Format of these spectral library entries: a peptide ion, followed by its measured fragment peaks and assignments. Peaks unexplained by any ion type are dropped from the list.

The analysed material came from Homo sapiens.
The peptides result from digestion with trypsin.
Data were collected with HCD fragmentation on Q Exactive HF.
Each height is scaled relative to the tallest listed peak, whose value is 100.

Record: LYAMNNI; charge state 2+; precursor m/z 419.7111
  104.053 ... 18 "M immonium"
  132.102 ... 25 "y1+"
  136.076 ... 97 "Y immonium"
  229.118 ... 8 "y2-NH3+"
  249.160 ... 100 "a2+"
  277.155 ... 66 "b2+"
  317.127 ... 10 "internal-AMN"
  343.163 ... 6 "y3-NH3+"
  348.192 ... 74 "b3+"
Reliability: high

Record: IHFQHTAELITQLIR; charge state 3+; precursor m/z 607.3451
  101.071 ... 11 "Q immonium"
  102.055 ... 22 "E immonium"
  110.072 ... 100 "H immonium"
  120.081 ... 26 "F immonium"
  175.119 ... 48 "y1+"
  223.155 ... 9 "a2+"
  251.150 ... 30 "b2+"
  482.737 ... 14 "b8++"
  529.341 ... 12 "y4+"
  630.396 ... 32 "y5+"
  639.359 ... 17 "y11-NH3++"
  743.480 ... 23 "y6+"
  856.554 ... 10 "y7+"
  964.466 ... 8 "b8+"
  985.606 ... 10 "y8+"
  1056.641 ... 13 "y9+"
Reliability: very high

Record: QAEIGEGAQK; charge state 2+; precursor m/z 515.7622
  101.071 ... 53 "a1+"
  102.055 ... 21 "E immonium"
  129.103 ... 100 "y1-H2O+"
  130.086 ... 26 "y1-NH3+"
  147.113 ... 63 "y1+"
  172.108 ... 9 "a2+"
  182.092 ... 14 "b2-H2O+"
  183.076 ... 17 "b2-NH3+"
  200.103 ... 12 "b2+"
  257.161 ... 17 "y2-H2O+"
  258.144 ... 13 "y2-NH3+"
  275.172 ... 13 "y2+"
  312.119 ... 14 "b3-NH3+"
  403.228 ... 16 "y4+"
  506.762 ... 35 "parent-H2O++"
  507.255 ... 31 "parent-NH3++"
  589.296 ... 66 "y6+"
  702.382 ... 20 "y7+"
  738.339 ... 14 "b8-H2O+"
  831.425 ... 21 "y8+"
Reliability: very high